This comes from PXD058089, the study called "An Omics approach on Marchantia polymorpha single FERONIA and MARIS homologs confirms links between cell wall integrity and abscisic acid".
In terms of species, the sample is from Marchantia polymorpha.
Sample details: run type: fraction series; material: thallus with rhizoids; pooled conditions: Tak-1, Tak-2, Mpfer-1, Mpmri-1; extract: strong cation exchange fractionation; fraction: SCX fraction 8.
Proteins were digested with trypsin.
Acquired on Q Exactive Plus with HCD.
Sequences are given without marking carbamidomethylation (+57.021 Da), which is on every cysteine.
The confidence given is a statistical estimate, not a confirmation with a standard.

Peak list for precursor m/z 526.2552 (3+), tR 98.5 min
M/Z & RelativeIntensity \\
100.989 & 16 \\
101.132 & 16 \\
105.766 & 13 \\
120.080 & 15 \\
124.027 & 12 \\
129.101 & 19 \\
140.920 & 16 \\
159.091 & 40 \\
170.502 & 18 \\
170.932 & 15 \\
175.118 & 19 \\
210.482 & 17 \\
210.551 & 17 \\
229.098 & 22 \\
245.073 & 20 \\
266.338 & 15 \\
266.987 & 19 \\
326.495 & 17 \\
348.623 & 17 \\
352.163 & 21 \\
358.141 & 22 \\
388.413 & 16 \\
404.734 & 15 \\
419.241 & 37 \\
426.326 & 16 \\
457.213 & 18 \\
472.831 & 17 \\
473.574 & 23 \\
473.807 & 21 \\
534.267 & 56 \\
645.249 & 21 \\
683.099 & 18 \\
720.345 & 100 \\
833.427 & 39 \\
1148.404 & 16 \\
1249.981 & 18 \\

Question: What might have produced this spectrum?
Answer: {"TDAPMEVLWDIMR": "99%"}

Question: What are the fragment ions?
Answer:
175.12	y1
419.24	y3
534.27	y4
720.35	y5
833.43	y6
645.25	b6
352.16	y5-NH3^2
229.10	int. PM
358.14	int. PME
159.09	W immonium

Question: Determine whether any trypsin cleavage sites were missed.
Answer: Zero.

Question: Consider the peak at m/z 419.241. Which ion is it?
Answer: Assignment for m/z 419.241: y3, i.e. the last 3 residues (IMR), charge 1+.

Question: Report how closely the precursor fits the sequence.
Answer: From the calculated m/z, 526.2548, an error of +0.8 ppm follows.

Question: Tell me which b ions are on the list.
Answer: b6.